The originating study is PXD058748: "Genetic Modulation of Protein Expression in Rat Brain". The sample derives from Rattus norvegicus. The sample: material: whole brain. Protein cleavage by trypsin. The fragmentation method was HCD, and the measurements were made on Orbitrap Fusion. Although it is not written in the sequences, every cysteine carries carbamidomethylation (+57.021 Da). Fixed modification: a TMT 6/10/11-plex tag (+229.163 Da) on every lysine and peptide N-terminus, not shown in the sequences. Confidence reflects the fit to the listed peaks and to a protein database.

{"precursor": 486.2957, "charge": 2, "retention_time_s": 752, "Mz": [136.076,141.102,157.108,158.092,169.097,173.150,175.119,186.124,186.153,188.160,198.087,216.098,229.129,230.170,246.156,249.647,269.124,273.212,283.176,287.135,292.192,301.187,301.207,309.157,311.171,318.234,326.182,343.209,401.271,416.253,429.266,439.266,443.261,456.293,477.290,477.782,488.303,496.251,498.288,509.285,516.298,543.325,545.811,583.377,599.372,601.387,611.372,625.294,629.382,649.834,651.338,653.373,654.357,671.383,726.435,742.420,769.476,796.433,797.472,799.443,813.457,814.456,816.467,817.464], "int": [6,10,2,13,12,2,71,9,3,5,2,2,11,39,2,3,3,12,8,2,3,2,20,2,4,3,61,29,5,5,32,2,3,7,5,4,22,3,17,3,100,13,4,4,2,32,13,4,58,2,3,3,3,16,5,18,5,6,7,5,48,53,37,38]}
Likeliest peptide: AQSIPAR (near certain, 99%)
Modifications: only the fixed ones; Molecular formula: C39[13C]4H75N12[15N]O12; Monoisotopic mass: 970.5763 Da; Precursor error: +0.6 ppm; Explained intensity: 68%; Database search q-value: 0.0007; Organism: Rattus norvegicus; Order not fixed by the main ion series: none
Fragment ions:
141.102,int PA-CO
157.108,y1-H2O
158.092,y1-NH3
169.097,int PA
175.119,y1
198.087,int QS-H2O
216.098,int QS
229.129,y2-NH3
230.170,whole tag
246.156,y2
273.212,a1
301.207,b1
326.182,y3-NH3
343.209,y3
401.271,a2
429.266,b2
439.266,y4-NH3
456.293,y4
477.290,precursor-H2O++
477.782,precursor-NH3++
488.303,a3
498.288,b3-H2O
516.298,b3
543.325,y5
601.387,a4
611.372,b4-H2O
629.382,b4
653.373,y6-H2O
654.357,y6-NH3
671.383,y6
726.435,b5
769.476,a6
797.472,b6